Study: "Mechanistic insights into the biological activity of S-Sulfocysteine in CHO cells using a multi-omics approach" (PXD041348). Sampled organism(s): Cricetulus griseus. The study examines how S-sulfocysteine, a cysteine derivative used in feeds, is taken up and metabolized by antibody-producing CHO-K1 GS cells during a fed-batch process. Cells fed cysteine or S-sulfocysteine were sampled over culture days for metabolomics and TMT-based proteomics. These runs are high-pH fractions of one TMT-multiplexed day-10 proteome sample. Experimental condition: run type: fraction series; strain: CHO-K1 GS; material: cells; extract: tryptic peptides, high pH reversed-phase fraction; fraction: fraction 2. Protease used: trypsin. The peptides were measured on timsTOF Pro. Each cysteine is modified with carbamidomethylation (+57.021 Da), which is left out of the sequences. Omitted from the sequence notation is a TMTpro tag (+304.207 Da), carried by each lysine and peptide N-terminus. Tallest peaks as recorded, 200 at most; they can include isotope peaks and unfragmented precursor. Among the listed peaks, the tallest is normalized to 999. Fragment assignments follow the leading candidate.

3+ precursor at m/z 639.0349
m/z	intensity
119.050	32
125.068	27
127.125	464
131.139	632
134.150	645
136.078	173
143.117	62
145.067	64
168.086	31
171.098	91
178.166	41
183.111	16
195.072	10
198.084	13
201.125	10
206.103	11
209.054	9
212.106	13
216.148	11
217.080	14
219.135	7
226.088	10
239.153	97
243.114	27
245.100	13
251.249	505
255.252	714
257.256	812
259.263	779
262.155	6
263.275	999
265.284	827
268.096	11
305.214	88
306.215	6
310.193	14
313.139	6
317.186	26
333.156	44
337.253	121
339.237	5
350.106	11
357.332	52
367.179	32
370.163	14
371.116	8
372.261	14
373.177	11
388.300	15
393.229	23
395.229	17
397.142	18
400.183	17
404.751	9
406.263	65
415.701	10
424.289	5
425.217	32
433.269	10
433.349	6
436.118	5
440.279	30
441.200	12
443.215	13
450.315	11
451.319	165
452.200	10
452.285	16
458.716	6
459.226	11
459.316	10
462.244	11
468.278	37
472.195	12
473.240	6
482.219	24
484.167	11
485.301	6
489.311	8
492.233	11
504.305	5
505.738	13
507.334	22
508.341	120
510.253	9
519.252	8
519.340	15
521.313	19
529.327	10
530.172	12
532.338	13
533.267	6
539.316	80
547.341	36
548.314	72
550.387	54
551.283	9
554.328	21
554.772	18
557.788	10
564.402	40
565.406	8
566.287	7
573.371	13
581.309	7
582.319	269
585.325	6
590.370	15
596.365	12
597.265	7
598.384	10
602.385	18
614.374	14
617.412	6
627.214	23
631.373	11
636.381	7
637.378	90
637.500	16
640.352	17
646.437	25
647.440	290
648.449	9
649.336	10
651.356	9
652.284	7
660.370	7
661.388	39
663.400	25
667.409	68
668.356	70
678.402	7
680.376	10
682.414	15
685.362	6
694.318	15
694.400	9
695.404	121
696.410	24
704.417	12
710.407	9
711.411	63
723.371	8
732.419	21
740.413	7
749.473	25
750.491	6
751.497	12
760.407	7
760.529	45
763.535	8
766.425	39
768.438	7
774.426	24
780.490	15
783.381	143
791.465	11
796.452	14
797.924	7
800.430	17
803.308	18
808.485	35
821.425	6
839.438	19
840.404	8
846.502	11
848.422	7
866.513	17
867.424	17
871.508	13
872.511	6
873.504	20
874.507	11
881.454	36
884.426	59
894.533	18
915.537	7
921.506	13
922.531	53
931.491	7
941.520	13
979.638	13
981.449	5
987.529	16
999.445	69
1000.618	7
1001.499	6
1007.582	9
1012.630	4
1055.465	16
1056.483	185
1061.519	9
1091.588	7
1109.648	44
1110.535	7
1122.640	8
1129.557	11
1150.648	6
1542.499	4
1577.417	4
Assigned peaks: 451.32 [y(1) +K]; 550.39 [y(2) +V]; 647.44 [y(3) +P]; 760.53 [y(4) +L]; 452.29 [b(1) +F]; 539.32 [b(2) +S]; 668.36 [b(3) +E]; 783.38 [b(4) +D]; 884.43 [b(5) +T]; 999.45 [b(6) +D]; 1056.48 [b(7) +G]; 680.38 [y(10)-NH3^2]; 521.31 [b(2)-H2O]; 981.45 [b(6)-H2O]; 424.29 [a(1)]; 305.21 [intact tag]; 127.13 [reporter]; 131.14 [reporter]; 134.15 [reporter]; 306.22 [intact tag iso1]; 648.45 [y(3) iso1]
Possible sequences:
* FSEDTDGVLPVK (confidence 90%)
Monoisotopic mass: 1914.0595 Da; Backbone bonds with an ion: 11 of 11; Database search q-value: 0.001; Measured neutral mass: 1914.083 Da; Order taken from the database: none